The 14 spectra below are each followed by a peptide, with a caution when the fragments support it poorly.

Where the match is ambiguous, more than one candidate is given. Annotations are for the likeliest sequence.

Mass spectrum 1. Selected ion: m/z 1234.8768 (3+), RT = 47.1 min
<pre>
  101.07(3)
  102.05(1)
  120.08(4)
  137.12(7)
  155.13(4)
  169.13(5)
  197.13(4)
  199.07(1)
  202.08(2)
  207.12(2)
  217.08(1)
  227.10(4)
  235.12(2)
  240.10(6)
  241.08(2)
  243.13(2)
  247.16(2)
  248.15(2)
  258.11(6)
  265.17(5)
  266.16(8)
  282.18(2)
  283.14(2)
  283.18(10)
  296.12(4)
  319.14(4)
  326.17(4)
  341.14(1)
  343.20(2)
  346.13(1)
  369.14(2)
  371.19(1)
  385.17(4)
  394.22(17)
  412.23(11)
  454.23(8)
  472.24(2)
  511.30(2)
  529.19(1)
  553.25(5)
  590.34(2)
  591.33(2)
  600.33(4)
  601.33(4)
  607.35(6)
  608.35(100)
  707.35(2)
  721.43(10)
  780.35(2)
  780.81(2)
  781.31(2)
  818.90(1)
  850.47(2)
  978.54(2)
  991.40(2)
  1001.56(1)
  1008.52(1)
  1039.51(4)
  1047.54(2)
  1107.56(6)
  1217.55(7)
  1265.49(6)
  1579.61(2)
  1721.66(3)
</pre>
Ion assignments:
- y1, 155.13
- y2, 283.18
- y3, 412.23
- y4, 511.30
- y5, 608.35
- y6, 721.43
- y7, 850.47
- y8, 978.54
- y9, 1107.56
- b3, 319.14
- b5, 553.25
- b11, 1265.49
- y1-H2O, 137.12
- y2-H2O, 265.17
- y2-NH3, 266.16
- y3-H2O, 394.22
- y5-H2O, 590.34
- b14-H2O 2+, 780.81
- b14-NH3 2+, 781.31
- int PV-CO, 169.13
- int PV, 197.13
- int SE-H2O, 199.07
- int SN, 202.08
- int PH-CO, 207.12
- int SE, 217.08
- int PE, 227.10
- int PH, 235.12
- int EQ-H2O, 240.10
- int EI, 243.13
- int EQ, 258.11
- int PVE, 326.17
- int SEE, 346.13
- int IEQ, 371.19
- int PSEA, 385.17
- int PVEQ, 454.23
- imm. Q, 101.07
- imm. E, 102.05
- imm. F, 120.08
Interpretation: NGFPHPEPDC(+57.02)NPSEAASEESNSEIEQEIPVEQK(+8.01)
Confidence: 90%
Molecular formula: C148[13C]6H232N40[15N]2O62S | Calculated mass: 3701.6155 Da | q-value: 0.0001

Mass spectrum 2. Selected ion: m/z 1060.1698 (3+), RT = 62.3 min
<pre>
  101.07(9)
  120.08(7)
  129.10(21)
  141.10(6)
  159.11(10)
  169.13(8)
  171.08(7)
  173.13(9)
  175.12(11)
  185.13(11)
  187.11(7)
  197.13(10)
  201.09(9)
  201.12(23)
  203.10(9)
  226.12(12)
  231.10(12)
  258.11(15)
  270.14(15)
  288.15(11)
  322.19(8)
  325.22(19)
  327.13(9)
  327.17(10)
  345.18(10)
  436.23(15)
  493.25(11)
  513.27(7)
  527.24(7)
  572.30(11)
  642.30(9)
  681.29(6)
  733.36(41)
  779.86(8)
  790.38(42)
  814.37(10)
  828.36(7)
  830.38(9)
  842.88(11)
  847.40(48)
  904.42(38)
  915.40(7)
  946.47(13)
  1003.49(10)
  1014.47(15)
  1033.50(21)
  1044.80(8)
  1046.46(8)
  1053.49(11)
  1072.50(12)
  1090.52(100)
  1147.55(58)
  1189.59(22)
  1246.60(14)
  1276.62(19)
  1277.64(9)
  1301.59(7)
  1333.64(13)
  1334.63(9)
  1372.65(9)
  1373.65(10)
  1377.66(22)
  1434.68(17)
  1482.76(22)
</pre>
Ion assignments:
- y1, 175.12
- y2, 322.19
- y3, 436.23
- y6, 733.36
- y7, 847.40
- y8, 946.47
- y9, 1033.50
- y10, 1090.52
- y11, 1189.59
- y12, 1276.62
- y13, 1377.66
- b2, 231.10
- b7, 681.29
- b8, 828.36
- b9, 915.40
- b10, 1014.47
- b13, 1301.59
- b14, 1372.65
- b15 2+, 779.86
- y7-NH3, 830.38
- y10-H2O, 1072.50
- y27-NH3 2+, 1373.65
- b13-H2O 2+, 642.30
- b17-H2O 2+, 842.88
- a2, 203.10
- int SV-CO, 159.11
- int SL-CO, 173.13
- int LA, 185.13
- int SV, 187.11
- int AE, 201.09
- int SL, 201.12
- int EQ, 258.11
- int SSL-H2O, 270.14
- int SSL, 288.15
- int GSVT, 345.18
- imm. Q, 101.07
- imm. F, 120.08
Interpretation: TEQGGAHFSVSSLAE(+57.02)GSVTSVGSVNPAENFR
Confidence: 70%

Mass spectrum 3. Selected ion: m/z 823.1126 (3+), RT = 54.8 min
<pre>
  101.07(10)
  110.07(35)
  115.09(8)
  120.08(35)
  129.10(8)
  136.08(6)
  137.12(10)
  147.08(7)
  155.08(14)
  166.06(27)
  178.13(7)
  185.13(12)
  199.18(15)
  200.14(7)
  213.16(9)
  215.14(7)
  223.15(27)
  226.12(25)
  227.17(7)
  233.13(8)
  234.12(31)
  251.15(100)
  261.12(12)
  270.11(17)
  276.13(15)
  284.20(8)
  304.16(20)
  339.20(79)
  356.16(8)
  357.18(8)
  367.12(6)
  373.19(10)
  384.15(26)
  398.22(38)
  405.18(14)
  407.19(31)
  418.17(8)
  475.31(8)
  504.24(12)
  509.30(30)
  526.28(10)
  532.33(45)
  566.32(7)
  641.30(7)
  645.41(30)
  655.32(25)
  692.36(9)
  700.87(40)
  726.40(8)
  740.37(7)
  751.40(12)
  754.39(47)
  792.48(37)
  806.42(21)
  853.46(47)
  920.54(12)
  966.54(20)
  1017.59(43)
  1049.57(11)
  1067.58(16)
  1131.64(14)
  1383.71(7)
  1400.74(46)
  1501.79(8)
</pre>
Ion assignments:
- y1, 185.13
- y3, 339.20
- y4, 475.31
- y5, 532.33
- y6, 645.41
- y7, 792.48
- y8, 920.54
- y9, 1017.59
- y9 2+, 509.30
- y10, 1131.64
- y10 2+, 566.32
- y13, 1400.74
- y13 2+, 700.87
- y14, 1501.79
- y14 2+, 751.40
- b2, 251.15
- b3, 398.22
- b4, 526.28
- b5, 655.32
- b6, 754.39
- b7, 853.46
- b8, 966.54
- b9, 1067.58
- y13-NH3, 1383.71
- y13-NH3 2+, 692.36
- b9-H2O, 1049.57
- a2, 223.15
- int PG, 155.08
- int VL, 213.16
- int LT, 215.14
- int PQ, 226.12
- int PGD, 270.11
- int FQ, 276.13
- int QEV, 357.18
- int PQF, 373.19
- int PGDN, 384.15
- int FQE, 405.18
- int FQEV, 504.24
- imm. Q, 101.07
- imm. H, 110.07
- imm. F, 120.08
Interpretation: LHFQEVVLTPGDNPQFLGK(+8.01)PGR(+10.01)
Confidence: 99%
Molecular formula: C100[13C]12H173N25[15N]6O31 | Calculated mass: 2466.3138 Da | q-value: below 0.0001

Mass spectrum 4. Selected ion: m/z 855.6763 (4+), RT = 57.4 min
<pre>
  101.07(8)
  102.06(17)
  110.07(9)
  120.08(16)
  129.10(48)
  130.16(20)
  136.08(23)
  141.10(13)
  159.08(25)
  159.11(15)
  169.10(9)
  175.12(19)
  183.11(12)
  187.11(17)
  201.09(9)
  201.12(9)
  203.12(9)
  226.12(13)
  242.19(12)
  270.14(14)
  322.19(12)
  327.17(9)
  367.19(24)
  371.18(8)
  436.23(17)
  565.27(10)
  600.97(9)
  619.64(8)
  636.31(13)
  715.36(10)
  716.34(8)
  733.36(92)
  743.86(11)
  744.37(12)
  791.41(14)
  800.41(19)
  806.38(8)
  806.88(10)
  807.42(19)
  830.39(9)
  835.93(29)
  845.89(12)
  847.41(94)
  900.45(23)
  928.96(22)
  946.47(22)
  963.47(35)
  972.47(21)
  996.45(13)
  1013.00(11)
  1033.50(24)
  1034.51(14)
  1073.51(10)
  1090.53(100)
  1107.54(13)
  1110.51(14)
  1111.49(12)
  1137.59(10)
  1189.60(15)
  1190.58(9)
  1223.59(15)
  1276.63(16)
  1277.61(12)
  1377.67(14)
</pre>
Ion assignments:
- y1, 175.12
- y2, 322.19
- y3, 436.23
- y4, 565.27
- y5, 636.31
- y6, 733.36
- y6 2+, 367.19
- y7, 847.41
- y8, 946.47
- y9, 1033.50
- y10, 1090.53
- y11, 1189.60
- y12, 1276.63
- y13, 1377.67
- b2, 242.19
- b9 3+, 327.17
- b14 2+, 743.86
- b15 2+, 800.41
- b16 2+, 835.93
- b17 2+, 900.45
- b18 2+, 928.96
- b18 3+, 619.64
- b19 2+, 972.47
- b21 3+, 715.36
- b22 3+, 744.37
- y6-NH3, 716.34
- b15-H2O 2+, 791.41
- b19-H2O 2+, 963.47
- b20-H2O 2+, 1013.00
- b22-NH3 2+, 1107.54
- int PA-CO, 141.10
- int SV-CO, 159.11
- int PA, 169.10
- int SL-H2O, 183.11
- int SV, 187.11
- int AE, 201.09
- int SL, 201.12
- imm. Q, 101.07
- imm. E, 102.06
- imm. H, 110.07
- imm. F, 120.08
Interpretation: LKTEQGGAH(+57.02)FSVSSLAEGSVTSVGSVNPAENFR
Confidence: 35%
Not ruled out: LKTE(+57.02)QGGAHFSVSSLAEGSVTSVGSVNPAENFR 25%; (+57.02)-LKTEQGGAHFSVSSLAEGSVTSVGSVNPAENFR 5%

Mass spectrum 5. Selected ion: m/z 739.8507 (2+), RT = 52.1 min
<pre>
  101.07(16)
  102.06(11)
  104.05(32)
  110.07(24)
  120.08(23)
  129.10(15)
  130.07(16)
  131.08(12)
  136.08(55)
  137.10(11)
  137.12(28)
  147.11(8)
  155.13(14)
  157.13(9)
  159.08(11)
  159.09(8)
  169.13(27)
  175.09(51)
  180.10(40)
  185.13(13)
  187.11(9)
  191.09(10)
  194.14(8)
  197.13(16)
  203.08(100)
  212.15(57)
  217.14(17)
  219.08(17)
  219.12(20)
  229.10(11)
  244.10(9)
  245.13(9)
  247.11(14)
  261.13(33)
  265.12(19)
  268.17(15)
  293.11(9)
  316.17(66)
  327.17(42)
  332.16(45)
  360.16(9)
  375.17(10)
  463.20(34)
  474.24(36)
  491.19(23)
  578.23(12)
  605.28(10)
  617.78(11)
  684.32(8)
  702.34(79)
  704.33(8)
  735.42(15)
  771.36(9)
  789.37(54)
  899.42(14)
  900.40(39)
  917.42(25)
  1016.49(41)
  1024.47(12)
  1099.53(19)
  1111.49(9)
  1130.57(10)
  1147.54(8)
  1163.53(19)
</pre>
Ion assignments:
- y1, 155.13
- y2, 212.15
- y3, 327.17
- y4, 474.24
- y5, 605.28
- y6, 702.34
- y7, 789.37
- y8, 917.42
- y9, 1016.49
- y10, 1163.53
- b2, 203.08
- b3, 316.17
- b4, 463.20
- y1-H2O, 137.12
- y2-H2O, 194.14
- y6-H2O, 684.32
- y7-H2O, 771.36
- y8-H2O, 899.42
- y8-NH3, 900.40
- y10-CH4SO, 1099.53
- a2, 175.09
- int AI-CO, 157.13
- int AI, 185.13
- int M(+15.99)V-CO, 219.12
- int PM, 229.10
- int M(+15.99)V, 247.11
- int IM(+15.99), 261.13
- int AIM(+15.99), 332.16
- int M(+15.99)VQ, 375.17
- int PMFD, 491.19
- imm. Q, 101.07
- imm. M, 104.05
- imm. F, 120.08
Interpretation: MAIM(+15.99)VQSPMFDGK(+8.01)
Confidence: 90%
Not ruled out: M(+15.99)AIMVQSPMFDGK(+8.01) 10%
Molecular formula: C57[13C]6H103N13[15N]2O19S3 | Calculated mass: 1477.6859 Da | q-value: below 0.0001

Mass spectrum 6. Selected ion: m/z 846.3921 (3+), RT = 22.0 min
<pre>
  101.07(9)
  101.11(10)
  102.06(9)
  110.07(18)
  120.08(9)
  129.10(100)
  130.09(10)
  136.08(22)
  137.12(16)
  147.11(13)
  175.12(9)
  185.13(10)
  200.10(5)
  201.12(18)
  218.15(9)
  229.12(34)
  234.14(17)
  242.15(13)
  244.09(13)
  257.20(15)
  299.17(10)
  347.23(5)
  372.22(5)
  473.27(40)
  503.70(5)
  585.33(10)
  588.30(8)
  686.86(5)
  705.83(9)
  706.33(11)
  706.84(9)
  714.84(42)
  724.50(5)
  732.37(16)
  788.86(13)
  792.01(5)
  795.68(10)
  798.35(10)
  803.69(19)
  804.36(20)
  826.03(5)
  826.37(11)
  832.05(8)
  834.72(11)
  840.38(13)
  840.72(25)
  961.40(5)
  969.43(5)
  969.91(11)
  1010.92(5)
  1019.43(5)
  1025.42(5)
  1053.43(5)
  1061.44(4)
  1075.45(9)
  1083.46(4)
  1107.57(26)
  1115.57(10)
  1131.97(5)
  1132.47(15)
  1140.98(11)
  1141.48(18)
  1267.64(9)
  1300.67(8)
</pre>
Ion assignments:
- y1, 147.11
- y2, 218.15
- y5, 473.27
- y6, 588.30
- y9 2+, 503.70
- y17 2+, 969.91
- y18 2+, 1019.43
- y19 2+, 1083.46
- y20 2+, 1140.98
- y21 3+, 803.69
- b2, 257.20
- b2 2+, 129.10
- b3, 372.22
- b18 2+, 1061.44
- y1-NH3, 130.09
- y2-NH3, 201.12
- y17-NH3 2+, 961.40
- y18-NH3 2+, 1010.92
- y20-H2O 2+, 1131.97
- y20-NH3 2+, 1132.47
- a1, 101.11
- precursor-H2O 3+, 840.38
- precursor-NH3 3+, 840.72
- int AQ, 200.10
- int DQ, 244.09
- imm. Q, 101.07
- imm. E, 102.06
- imm. H, 110.07
- imm. F, 120.08
- y20 2+ iso1, 1141.48
Interpretation: KKDQVTAQEIFQDNHEDGPTAK and a calcium ion in place of two protons (+37.947 Da), position not fixed by the fragments
Confidence: 40%

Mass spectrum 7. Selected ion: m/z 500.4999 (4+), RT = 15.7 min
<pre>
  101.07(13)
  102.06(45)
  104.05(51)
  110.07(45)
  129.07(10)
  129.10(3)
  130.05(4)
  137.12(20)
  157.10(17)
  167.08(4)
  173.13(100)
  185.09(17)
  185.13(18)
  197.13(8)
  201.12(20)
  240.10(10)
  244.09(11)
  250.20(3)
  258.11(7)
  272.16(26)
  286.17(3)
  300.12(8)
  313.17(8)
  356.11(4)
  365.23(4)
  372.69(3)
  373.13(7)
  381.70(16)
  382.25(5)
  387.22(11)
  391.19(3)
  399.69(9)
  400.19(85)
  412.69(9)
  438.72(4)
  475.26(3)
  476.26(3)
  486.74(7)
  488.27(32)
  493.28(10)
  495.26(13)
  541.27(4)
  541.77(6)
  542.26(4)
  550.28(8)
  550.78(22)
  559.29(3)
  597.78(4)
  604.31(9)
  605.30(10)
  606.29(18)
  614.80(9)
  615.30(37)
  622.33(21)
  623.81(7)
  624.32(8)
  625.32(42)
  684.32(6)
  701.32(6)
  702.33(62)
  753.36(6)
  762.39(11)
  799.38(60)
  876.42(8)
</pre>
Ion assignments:
- y1, 185.13
- y2, 286.17
- y3, 387.22
- y4, 488.27
- y5, 625.32
- y5 2+, 313.17
- y6, 762.39
- y6 2+, 381.70
- y7, 876.42
- y7 2+, 438.72
- y8 2+, 495.26
- y9 2+, 559.29
- y10 2+, 623.81
- b2, 250.20
- b3, 365.23
- b4, 493.28
- b5, 622.33
- b6, 753.36
- y6-H2O 2+, 372.69
- y8-NH3 2+, 486.74
- y9-H2O 2+, 550.28
- y9-NH3 2+, 550.78
- y10-H2O 2+, 614.80
- y10-NH3 2+, 615.30
- b4-NH3, 476.26
- b5-H2O, 604.31
- b5-NH3, 605.30
- int QE-H2O, 240.10
- int DQ, 244.09
- int QE, 258.11
- int DQE, 373.13
- imm. Q, 101.07
- imm. E, 102.06
- imm. M, 104.05
- imm. H, 110.07
Interpretation: K(+8.01)LDQEMEQLNHHTTTR(+10.01)
Confidence: 99%
Molecular formula: C69[13C]12H133N21[15N]6O29S | Calculated mass: 1997.9708 Da | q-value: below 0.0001

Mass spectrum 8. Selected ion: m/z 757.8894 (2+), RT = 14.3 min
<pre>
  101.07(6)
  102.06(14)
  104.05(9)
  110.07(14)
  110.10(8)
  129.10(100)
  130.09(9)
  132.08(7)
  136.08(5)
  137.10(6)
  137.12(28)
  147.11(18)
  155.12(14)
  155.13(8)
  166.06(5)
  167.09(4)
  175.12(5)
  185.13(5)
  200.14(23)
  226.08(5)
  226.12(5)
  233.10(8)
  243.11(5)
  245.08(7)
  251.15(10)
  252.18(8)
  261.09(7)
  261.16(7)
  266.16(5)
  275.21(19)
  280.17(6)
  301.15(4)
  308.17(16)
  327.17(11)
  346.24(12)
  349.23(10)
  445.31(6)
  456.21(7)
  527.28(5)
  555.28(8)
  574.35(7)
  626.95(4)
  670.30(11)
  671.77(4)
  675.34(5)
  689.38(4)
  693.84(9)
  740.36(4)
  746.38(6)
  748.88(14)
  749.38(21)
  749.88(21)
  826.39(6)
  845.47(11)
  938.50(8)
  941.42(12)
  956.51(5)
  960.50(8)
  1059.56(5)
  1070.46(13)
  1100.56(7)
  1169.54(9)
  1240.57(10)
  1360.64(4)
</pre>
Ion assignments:
- y1, 147.11
- y2, 275.21
- y3, 346.24
- y4, 445.31
- y5, 574.35
- y6, 689.38
- y8, 845.47
- y9, 960.50
- y10, 1059.56
- y13, 1360.64
- b1, 155.12
- b3, 327.17
- b4, 456.21
- b5, 555.28
- b6, 670.30
- b8, 826.39
- b9, 941.42
- b10, 1070.46
- b11, 1169.54
- b12, 1240.57
- y1-H2O, 129.10
- y1-NH3, 130.09
- a5, 527.28
- precursor-H2O 2+, 748.88
- precursor-NH3 2+, 749.38
- imm. E, 102.06
- precursor-NH3 2+ iso1, 749.88
Interpretation: (+26.02)-KGDEVDGVDEVAKK
Confidence: 75%

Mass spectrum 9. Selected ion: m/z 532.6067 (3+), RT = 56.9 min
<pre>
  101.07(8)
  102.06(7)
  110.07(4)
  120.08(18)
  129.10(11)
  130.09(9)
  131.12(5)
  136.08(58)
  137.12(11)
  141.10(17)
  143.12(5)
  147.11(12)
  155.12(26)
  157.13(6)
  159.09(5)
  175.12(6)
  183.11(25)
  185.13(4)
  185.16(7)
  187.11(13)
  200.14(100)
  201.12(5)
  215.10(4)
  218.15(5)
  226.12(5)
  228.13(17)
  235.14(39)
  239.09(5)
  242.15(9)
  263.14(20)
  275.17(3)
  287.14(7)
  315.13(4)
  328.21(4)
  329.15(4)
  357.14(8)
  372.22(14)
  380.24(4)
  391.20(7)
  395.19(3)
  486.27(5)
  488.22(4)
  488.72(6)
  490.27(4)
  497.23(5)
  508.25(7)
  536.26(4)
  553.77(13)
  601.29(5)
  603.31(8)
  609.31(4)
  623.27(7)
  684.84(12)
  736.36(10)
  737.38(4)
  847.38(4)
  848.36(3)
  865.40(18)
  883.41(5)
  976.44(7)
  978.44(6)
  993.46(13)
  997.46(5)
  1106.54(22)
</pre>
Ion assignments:
- y1, 147.11
- y2, 218.15
- y3, 275.17
- y4, 372.22
- y5, 486.27
- y6, 601.29
- y8, 865.40
- y9, 993.46
- y9 2+, 497.23
- y10, 1106.54
- y10 2+, 553.77
- y11 2+, 603.31
- y12 2+, 684.84
- b2, 228.13
- b3, 391.20
- b4, 490.27
- y1-H2O, 129.10
- y1-NH3, 130.09
- y2-NH3, 201.12
- y8-H2O, 847.38
- y9-NH3, 976.44
- y9-H2O 2+, 488.22
- y9-NH3 2+, 488.72
- a2, 200.14
- int PGA, 226.12
- int YV-CO, 235.14
- int LQ, 242.15
- int YV, 263.14
- imm. Q, 101.07
- imm. Y, 136.08
Interpretation: NIYVLQELDNPGAK and a sodium ion in place of a proton (+21.982 Da), position not fixed by the fragments
Confidence: 90%

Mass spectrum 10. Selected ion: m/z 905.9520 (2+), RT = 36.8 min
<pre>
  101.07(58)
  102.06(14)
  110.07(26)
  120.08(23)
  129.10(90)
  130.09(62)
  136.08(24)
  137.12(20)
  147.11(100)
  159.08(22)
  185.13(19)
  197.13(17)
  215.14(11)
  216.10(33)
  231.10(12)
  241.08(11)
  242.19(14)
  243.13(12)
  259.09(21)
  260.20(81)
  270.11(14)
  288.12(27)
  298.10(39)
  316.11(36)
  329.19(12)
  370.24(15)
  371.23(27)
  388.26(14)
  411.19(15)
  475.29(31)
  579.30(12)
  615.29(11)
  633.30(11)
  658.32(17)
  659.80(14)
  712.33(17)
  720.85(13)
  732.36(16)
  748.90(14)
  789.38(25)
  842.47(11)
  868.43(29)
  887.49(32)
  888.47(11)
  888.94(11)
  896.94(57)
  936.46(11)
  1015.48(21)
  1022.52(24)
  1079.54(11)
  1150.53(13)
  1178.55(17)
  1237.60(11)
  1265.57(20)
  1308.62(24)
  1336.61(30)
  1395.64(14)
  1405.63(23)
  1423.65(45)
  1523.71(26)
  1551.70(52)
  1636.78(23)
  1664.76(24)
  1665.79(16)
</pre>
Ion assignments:
- y1, 147.11
- y2, 260.20
- y3, 388.26
- y4, 475.29
- y9, 1022.52
- b2, 316.11
- b5, 633.30
- b6, 789.38
- b8, 1015.48
- b9, 1178.55
- b10, 1265.57
- b11, 1336.61
- b12, 1423.65
- b12 2+, 712.33
- b13, 1551.70
- y1-H2O, 129.10
- y1-NH3, 130.09
- y2-H2O, 242.19
- y3-H2O, 370.24
- y3-NH3, 371.23
- b2-H2O, 298.10
- b3-H2O, 411.19
- b7-H2O, 868.43
- b11-H2O 2+, 659.80
- b12-H2O, 1405.63
- a1, 102.06
- a2, 288.12
- a11, 1308.62
- a12, 1395.64
- a13, 1523.71
- precursor-H2O 2+, 896.94
- int SA, 159.08
- int SQ, 216.10
- imm. Q, 101.07
- imm. F, 120.08
- imm. Y, 136.08
Interpretation: EE(+57.02)LGFRPEYSASQLK
Confidence: 40%
Not ruled out: E(+57.02)ELGFRPEYSASQLK 20%; (+57.02)-EELGFRPEYSASQLK 5%

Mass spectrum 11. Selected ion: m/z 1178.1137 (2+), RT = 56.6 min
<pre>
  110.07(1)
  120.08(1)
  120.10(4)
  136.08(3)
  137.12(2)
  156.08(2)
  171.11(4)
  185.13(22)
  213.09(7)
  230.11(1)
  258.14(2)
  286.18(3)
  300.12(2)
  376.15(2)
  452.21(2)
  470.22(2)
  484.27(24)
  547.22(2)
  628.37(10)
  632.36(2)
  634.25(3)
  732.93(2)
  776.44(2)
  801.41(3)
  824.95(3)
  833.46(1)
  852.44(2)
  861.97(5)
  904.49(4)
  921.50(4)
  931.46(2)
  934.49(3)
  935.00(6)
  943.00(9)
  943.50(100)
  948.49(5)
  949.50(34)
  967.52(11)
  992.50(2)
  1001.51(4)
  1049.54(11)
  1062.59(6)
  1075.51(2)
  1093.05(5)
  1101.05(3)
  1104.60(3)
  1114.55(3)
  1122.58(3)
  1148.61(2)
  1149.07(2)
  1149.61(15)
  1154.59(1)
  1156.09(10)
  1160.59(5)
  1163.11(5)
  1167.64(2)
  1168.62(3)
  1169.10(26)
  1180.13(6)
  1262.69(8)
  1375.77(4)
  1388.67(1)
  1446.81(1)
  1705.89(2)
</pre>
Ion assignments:
- y1, 185.13
- y2, 286.18
- y4, 484.27
- y8, 967.52
- y10, 1167.64
- y13 2+, 732.93
- y14 2+, 776.44
- y15 2+, 833.46
- y16 2+, 861.97
- y17 2+, 943.50
- y19 2+, 1049.54
- y20 2+, 1093.05
- b2, 171.11
- b3, 258.14
- b5, 470.22
- b11, 1075.51
- y9-H2O, 1062.59
- y10-H2O, 1149.61
- y11-NH3 2+, 632.36
- y15-NH3 2+, 824.95
- y17-H2O 2+, 934.49
- y17-NH3 2+, 935.00
- y18-NH3 2+, 992.50
- b5-H2O, 452.21
- precursor-H2O 2+, 1169.10
- int PD, 213.09
- int SPD, 300.12
- int PDY, 376.15
- int PDYGN, 547.22
- imm. Y, 136.08
Interpretation: LGSPDYGNSALLSLPGYR(+10.01)PTTR(+10.01)
Confidence: 99%
Molecular formula: C91[13C]12H163N21[15N]8O33 | Calculated mass: 2354.2133 Da | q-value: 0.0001

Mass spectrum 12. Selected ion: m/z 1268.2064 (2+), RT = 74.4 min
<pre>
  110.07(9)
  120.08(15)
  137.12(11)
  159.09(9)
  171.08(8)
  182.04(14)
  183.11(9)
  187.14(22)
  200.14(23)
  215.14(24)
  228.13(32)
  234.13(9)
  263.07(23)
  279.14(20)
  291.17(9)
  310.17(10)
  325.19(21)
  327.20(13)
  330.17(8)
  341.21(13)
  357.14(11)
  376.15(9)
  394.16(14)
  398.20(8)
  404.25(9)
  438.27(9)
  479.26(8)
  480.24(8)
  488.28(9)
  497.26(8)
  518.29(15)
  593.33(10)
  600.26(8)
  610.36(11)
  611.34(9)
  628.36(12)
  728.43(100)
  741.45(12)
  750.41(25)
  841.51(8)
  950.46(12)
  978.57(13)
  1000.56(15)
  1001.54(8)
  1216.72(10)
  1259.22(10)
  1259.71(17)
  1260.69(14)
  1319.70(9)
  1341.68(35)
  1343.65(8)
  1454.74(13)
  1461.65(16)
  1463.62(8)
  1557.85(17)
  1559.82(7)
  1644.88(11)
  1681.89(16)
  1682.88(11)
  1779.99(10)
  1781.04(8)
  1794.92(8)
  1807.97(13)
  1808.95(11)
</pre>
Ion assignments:
- y3, 291.17
- y4, 404.25
- y5, 518.29
- y7, 728.43
- y8, 841.51
- y9, 978.57
- y12, 1341.68
- y15, 1681.89
- b2, 228.13
- b3, 327.20
- b6, 628.36
- b7, 741.45
- b14, 1557.85
- b3-NH3, 310.17
- b6-H2O, 610.36
- b6-NH3, 611.34
- b18-H2O 2+, 1000.56
- a2, 200.14
- int TL-CO, 187.14
- int TL, 215.14
- int PLN, 325.19
- int NIIP, 438.27
- imm. H, 110.07
Interpretation: QVVSTLLINIIPEDHIPLNLSGK with a sodium ion in place of a proton (+21.982 Da); the site is not settled
Confidence: 85%

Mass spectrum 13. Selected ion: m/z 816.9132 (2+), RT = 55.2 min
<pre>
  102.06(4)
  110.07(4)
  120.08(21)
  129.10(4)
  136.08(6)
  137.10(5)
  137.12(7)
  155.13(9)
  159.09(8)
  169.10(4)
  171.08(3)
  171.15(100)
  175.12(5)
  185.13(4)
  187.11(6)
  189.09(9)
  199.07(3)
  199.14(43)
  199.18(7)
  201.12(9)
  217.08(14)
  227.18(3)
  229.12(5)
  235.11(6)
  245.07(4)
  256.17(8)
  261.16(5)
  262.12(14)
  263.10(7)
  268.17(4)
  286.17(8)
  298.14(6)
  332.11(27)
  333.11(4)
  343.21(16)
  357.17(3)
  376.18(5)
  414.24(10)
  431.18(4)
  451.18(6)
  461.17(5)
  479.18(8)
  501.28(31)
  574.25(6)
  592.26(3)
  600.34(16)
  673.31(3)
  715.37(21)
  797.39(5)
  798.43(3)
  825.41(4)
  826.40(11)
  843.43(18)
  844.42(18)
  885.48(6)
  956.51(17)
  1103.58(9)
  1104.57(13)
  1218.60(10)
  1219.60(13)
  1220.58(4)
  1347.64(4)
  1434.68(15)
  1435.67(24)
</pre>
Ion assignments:
- y1, 155.13
- y2, 256.17
- y3, 343.21
- y4, 414.24
- y5, 501.28
- y6, 600.34
- y7, 715.37
- y8, 843.43
- y9, 956.51
- y10, 1103.58
- y11, 1218.60
- y12, 1347.64
- y13, 1434.68
- b2, 199.14
- b3, 286.17
- y1-H2O, 137.12
- y8-H2O, 825.41
- y8-NH3, 826.40
- b3-H2O, 268.17
- a2, 171.15
- int VS-H2O, 169.10
- int ST-H2O, 171.08
- int VS, 187.11
- int ST, 189.09
- int SE-H2O, 199.07
- int SE, 217.08
- int DF-CO, 235.11
- int FL, 261.16
- int DF, 263.10
- int SED, 332.11
- int LQD, 357.17
- int DFL, 376.18
- int VSED, 431.18
- int SEDF, 479.18
- imm. E, 102.06
- imm. F, 120.08
- y11 iso1, 1219.60
- y13 iso1, 1435.67
Interpretation: VVSEDFLQDVSASTK(+8.01)
Confidence: 99%
Molecular formula: C64[13C]6H113N15[15N]2O27 | Calculated mass: 1631.8134 Da | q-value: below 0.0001

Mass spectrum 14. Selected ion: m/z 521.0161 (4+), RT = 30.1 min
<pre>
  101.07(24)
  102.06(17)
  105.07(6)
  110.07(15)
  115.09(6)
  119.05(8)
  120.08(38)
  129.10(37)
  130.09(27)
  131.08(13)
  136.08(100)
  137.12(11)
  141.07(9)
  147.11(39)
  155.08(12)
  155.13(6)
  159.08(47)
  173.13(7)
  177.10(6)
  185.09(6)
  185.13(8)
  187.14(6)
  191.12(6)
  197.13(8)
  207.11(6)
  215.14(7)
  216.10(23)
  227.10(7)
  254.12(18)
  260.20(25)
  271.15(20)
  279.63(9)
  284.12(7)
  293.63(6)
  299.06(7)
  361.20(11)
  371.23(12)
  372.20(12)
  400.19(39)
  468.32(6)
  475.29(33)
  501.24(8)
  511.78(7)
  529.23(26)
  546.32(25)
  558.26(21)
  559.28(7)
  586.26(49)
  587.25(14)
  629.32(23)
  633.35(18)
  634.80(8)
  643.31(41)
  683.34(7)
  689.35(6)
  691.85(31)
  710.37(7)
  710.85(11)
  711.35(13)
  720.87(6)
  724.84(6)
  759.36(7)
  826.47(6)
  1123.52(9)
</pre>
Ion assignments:
- y1, 147.11
- y2, 260.20
- y4, 475.29
- y5, 546.32
- y6, 633.35
- y12 2+, 691.85
- b2, 271.15
- b3, 400.19
- b4, 586.26
- b4 2+, 293.63
- b10 2+, 643.31
- b11 2+, 724.84
- y1-H2O, 129.10
- y1-NH3, 130.09
- y3-NH3, 371.23
- y12-NH3 2+, 683.34
- b2-NH3, 254.12
- b10-NH3 2+, 634.80
- b12-H2O 2+, 759.36
- a3, 372.20
- a4, 558.26
- int SA-CO, 131.08
- int SA-H2O, 141.07
- int SA, 159.08
- int SQ, 216.10
- int PE, 227.10
- int GFR, 361.20
- imm. Q, 101.07
- imm. E, 102.06
- imm. F, 120.08
- imm. Y, 136.08
Interpretation: NREE(+57.02)LGFRPEYSASQLK
Confidence: 65%
Not ruled out: NRE(+57.02)ELGFRPEYSASQLK 10%

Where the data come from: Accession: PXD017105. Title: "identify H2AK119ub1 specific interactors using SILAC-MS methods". The sample under study is from Homo sapiens. Protein cleavage by trypsin. The fragmentation method was HCD, and the measurements were made on Q Exactive.